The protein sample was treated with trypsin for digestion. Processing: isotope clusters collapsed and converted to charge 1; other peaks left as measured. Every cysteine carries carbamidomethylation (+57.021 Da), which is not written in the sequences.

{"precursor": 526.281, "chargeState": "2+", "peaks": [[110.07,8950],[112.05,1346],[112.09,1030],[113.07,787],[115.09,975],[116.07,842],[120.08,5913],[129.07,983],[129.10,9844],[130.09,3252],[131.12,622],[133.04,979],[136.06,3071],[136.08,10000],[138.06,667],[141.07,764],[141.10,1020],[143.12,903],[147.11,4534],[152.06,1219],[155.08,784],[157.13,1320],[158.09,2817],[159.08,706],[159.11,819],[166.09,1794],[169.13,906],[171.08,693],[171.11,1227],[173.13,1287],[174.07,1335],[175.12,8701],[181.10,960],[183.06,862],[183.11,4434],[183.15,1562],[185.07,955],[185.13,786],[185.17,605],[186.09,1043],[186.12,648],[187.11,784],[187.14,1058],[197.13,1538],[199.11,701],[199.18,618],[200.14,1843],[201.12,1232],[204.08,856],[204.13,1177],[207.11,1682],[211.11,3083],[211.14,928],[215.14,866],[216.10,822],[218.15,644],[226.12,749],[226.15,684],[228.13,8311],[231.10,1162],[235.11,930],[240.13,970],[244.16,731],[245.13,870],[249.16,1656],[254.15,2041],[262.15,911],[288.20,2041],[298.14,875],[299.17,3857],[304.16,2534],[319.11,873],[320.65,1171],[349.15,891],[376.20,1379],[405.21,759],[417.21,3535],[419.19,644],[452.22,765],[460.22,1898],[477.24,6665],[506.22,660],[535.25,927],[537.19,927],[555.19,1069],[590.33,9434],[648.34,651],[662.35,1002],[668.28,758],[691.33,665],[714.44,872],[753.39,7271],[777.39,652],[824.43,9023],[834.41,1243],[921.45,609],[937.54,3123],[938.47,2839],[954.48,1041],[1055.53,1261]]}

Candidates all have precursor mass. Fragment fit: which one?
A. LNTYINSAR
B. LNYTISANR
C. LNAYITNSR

Answer: C (LNAYITNSR). Matching the b and y ions to the spectrum gives 4 for A, 4 for B and 10 for C.

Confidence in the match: 99%
Matched peaks:
mz,ion
175.12,y1
262.15,y2
376.20,y3
477.24,y4
590.33,y5
753.39,y6
824.43,y7
938.47,y8
228.13,b2
299.17,b3
158.09,y1-NH3
245.13,y2-NH3
460.22,y4-NH3
921.45,y8-NH3
211.11,b2-NH3
200.14,a2
349.15,internal-NAY
112.09,immonium R-NH3
136.08,immonium Y